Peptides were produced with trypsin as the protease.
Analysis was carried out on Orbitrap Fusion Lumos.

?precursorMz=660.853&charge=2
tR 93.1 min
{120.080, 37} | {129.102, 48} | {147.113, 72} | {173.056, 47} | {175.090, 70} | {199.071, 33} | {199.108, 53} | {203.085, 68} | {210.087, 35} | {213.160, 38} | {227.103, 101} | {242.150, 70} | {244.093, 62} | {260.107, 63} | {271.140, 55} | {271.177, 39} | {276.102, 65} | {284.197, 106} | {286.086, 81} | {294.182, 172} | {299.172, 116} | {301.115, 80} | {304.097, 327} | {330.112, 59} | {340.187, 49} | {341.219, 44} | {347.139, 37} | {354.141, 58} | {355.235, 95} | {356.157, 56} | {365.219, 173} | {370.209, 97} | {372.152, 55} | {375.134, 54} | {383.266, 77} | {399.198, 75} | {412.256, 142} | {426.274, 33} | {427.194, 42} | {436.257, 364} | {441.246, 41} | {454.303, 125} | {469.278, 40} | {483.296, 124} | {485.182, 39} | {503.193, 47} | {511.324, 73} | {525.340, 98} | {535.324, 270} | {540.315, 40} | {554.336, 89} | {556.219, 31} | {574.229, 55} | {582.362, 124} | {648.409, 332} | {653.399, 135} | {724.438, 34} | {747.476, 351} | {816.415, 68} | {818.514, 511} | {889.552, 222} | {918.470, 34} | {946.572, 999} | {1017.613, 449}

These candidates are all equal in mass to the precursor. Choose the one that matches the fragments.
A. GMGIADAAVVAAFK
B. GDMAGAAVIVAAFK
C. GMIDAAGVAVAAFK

Answer: B
Matched b and y ions stand at 5 for A, 16 for B and 5 for C.

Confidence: very high, 99%
Annotated peaks:
- 120.080: immonium F
- 129.102: y1-H2O
- 147.113: y1
- 173.056: b2
- 175.090: MA-CO internal
- 203.085: MA internal
- 213.160: VI internal
- 242.150: AAV internal
- 260.107: MAG internal
- 271.140: AGAA internal
- 276.102: a3
- 284.197: AVI internal
- 286.086: b3-H2O
- 294.182: y2
- 299.172: GAAV internal
- 304.097: b3
- 347.139: a4
- 355.235: AAVI internal
- 365.219: y3
- 375.134: b4
- 383.266: AVIV internal
- 436.257: y4
- 485.182: b6-H2O
- 503.193: b6
- 535.324: y5
- 556.219: b7-H2O
- 574.229: b7
- 648.409: y6
- 747.476: y7
- 818.514: y8
- 889.552: y9
- 946.572: y10
- 1017.613: y11